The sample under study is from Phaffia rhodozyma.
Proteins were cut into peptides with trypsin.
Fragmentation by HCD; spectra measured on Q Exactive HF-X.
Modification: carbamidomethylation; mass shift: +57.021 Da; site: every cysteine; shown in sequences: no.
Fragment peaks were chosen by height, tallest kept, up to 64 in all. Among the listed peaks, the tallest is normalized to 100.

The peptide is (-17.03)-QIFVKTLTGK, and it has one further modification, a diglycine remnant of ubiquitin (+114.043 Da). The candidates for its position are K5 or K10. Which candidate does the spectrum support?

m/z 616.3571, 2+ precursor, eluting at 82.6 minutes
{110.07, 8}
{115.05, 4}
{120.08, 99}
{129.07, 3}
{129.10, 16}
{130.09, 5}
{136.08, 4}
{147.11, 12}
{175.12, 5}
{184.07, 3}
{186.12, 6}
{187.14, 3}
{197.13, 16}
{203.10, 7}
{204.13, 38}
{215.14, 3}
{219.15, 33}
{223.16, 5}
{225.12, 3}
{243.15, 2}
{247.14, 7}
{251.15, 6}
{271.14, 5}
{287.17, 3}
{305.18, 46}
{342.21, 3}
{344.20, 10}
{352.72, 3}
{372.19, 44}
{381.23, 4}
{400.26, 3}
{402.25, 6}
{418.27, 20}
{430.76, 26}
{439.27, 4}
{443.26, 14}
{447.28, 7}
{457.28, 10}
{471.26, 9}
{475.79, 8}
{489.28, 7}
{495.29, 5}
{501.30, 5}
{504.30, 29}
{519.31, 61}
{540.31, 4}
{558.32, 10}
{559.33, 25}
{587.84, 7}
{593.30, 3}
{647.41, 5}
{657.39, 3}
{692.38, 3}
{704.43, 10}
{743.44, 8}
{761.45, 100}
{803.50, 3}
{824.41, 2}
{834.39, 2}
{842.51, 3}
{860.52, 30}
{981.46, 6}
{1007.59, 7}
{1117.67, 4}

The site that agrees with y2+ at 204.13, y3+ at 305.18 and y5+ at 519.31 is K5 and not K10. The modified site is K5, giving (-17.03)-QIFVK(+114.04)TLTGK.

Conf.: confident
Assignments: 120.08 = imm. F, 129.10 = y1-H2O+, 130.09 = y1-NH3+, 147.11 = y1+, 186.12 = y2-H2O+, 187.14 = internal TL-CO, 197.13 = a2+, 204.13 = y2+, 215.14 = internal TL, 219.15 = internal FV-CO, 225.12 = b2+, 247.14 = internal FV, 287.17 = y3-H2O+, 305.18 = y3+, 342.21 = internal VK(+114.04), 344.20 = a3+, 372.19 = b3+, 381.23 = y6++, 400.26 = y4-H2O+, 418.27 = y4+, 430.76 = y7++, 439.27 = internal K(+114.04)TL-H2O, 443.26 = a4+, 457.28 = internal K(+114.04)TL, 471.26 = b4+, 489.28 = internal FVK(+114.04), 495.29 = y8-H2O++, 501.30 = y5-H2O+, 504.30 = y8++, 519.31 = y5+, 558.32 = internal K(+114.04)TLT, 743.44 = y6-H2O+, 761.45 = y6+, 842.51 = y7-H2O+, 860.52 = y7+, 1007.59 = y8+